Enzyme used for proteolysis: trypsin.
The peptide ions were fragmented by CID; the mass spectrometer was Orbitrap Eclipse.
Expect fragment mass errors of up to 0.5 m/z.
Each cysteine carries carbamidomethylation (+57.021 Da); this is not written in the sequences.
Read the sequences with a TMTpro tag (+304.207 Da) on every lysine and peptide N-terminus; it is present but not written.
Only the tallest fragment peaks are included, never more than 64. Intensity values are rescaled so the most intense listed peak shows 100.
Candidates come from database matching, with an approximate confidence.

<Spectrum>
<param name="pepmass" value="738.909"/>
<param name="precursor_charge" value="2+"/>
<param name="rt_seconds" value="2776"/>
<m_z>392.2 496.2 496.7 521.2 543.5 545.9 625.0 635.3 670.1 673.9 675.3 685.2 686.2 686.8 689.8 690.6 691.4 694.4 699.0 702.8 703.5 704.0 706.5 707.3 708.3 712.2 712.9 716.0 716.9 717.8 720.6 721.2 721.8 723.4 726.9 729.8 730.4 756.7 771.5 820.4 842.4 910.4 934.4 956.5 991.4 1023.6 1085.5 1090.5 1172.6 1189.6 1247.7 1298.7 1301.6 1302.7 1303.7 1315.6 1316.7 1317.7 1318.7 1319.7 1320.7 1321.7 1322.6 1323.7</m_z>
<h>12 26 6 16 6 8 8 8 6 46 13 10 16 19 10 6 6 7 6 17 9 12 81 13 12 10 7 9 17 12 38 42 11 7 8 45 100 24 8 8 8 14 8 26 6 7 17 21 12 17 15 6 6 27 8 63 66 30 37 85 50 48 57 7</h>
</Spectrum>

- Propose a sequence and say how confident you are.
  SENANNGVVLR (prob. 99%)

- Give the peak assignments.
  b1: 392.2
b2: 521.2
b3: 635.3
b4: 706.5
b4 13C: 707.3
prec-H2O++: 729.8
y7: 771.5
b5: 820.4
y8: 842.4
b6: 934.4
y9: 956.5
b7: 991.4
y10: 1085.5
b8: 1090.5
b9-NH3: 1172.6
b9: 1189.6
b10: 1302.7
b10 13C: 1303.7